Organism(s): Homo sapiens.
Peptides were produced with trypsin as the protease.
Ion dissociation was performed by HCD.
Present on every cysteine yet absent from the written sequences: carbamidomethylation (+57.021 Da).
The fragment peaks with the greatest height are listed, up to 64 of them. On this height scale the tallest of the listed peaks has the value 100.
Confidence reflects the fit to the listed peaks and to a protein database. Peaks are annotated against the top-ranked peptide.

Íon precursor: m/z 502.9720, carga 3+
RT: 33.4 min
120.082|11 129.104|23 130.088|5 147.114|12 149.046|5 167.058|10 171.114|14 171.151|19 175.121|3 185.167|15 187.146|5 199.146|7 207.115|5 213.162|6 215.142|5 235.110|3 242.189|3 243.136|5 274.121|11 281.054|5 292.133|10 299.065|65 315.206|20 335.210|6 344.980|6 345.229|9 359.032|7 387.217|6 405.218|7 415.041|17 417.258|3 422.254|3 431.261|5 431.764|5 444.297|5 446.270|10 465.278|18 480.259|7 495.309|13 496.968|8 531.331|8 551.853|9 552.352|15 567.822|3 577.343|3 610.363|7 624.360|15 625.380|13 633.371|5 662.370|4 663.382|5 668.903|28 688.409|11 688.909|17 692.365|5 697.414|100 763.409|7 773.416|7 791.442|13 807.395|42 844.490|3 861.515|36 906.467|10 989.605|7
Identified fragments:
- 697.414: y12(2+)
- 861.515: y7
- 668.903: y11(2+)
- 129.104: y1-18
- 465.278: y12(3+)
- 688.909: y12-18(2+) 13C
- 624.360: b11(2+)
- 171.114: b2
- 495.309: y8(2+)
- 625.380: y10(2+)
- 147.114: y1
- 688.409: y12-18(2+)
- 274.121: internal GSF-18
- 120.082: F immonium
- 446.270: y11(3+)
- 292.133: internal GSF
- 551.853: y9(2+)
- 496.968: precursor-18(3+)
- 405.218: b4
- 989.605: y8
- 431.764: y7(2+) 13C
- 130.088: y1-17
- 431.261: y7(2+)
- 242.189: y2-18
- 417.258: y10(3+)
- 844.490: y7-17
Sequence: IGSFLKPRPHNIK (confidence 0.99)
Mods: none
Elemental formula: C70H115N21O16
Calculated mass: 1505.8831 Da
Mass error: +7.4 ppm
Explained intensity: 51%
From protein: Tigger transposable element-derived protein 7 (TIGD7, Q6NT04)
Residues: 524-536
Organism: Homo sapiens
Measured neutral mass: 1505.894 Da
Residues the ladder does not order: P7-N11